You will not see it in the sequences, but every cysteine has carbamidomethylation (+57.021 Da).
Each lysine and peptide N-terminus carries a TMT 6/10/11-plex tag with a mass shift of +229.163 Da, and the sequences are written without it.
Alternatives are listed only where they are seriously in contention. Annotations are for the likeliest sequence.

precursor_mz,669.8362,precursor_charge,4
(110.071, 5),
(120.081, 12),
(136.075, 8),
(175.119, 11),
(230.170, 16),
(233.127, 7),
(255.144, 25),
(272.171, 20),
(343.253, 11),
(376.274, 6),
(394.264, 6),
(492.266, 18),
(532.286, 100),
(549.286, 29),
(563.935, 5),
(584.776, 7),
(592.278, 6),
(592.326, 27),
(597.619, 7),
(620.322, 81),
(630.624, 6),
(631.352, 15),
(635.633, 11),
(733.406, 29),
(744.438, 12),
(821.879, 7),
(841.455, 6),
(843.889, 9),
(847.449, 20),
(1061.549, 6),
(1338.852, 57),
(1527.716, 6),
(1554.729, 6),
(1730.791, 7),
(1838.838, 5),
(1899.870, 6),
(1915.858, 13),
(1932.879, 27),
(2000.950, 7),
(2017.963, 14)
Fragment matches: 175.119 is y1; 272.171 is y2; 532.286 is y4; 631.352 is y5; 744.438 is y6; 1730.791 is y14; 492.266 is b2; 549.286 is b3; 620.322 is b4; 733.406 is b5; 847.449 is b6; 1061.549 is b8; 1932.879 is b15; 255.144 is y2-NH3; 841.455 is y7-NH3; 1915.858 is b15-NH3; 592.326 is a4; 120.081 is Imm-F; 136.075 is Imm-Y; 230.170 is whole tag
Top hit: FDGALNVDLTEFQTNLVPYPR with a calcium ion in place of two protons (+37.947 Da) (unlocalised)
Confidence: highly likely
Precursor neutral mass: 2675.316 Da

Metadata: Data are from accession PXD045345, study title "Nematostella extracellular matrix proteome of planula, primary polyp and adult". Source species: Nematostella vectensis. The sample: material: decellularized mesoglea (extracellular matrix). Proteolysis was carried out with trypsin. Analysis was carried out on Q Exactive.